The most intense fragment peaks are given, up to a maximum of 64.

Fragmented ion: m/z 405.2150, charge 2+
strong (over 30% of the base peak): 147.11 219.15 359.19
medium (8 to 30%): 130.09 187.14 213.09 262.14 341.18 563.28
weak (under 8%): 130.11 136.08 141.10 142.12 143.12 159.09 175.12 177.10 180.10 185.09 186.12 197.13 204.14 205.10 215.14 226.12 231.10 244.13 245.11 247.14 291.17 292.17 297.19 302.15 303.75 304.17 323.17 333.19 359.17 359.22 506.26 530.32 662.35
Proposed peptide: FVGFPDK (very strong, 99%)
Modified residues: none; Theoretical neutral mass: 808.4119 Da; Explained intensity: 82%; Cleavages seen: 6 of 6; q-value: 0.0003; Observed mass: 808.415 Da
Identified fragments:
mz,ion
130.09,y1-NH3
147.11,y1
177.10,internal GF-CO
185.09,internal PD-CO
205.10,internal GF
213.09,internal PD
219.15,a2
244.13,y2-H2O
245.11,y2-NH3
247.14,b2
262.14,y2
304.17,b3
341.18,y3-H2O
359.19,y3
506.26,y4
563.28,y5
662.35,y6

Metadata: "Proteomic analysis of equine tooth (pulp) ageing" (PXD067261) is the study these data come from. Sample from Equus caballus. Label-free proteomics of horse cheek tooth dental pulp to characterise protein changes with ageing and dental disease. Teeth came from mature adult, old healthy and diseased (apical infection) horses, with old healthy teeth as age-matched controls for disease. Recorded for this sample: material: dental pulp of cheek tooth; extract: guanidine hydrochloride extract. Digest: trypsin. Data were collected on Q Exactive HF.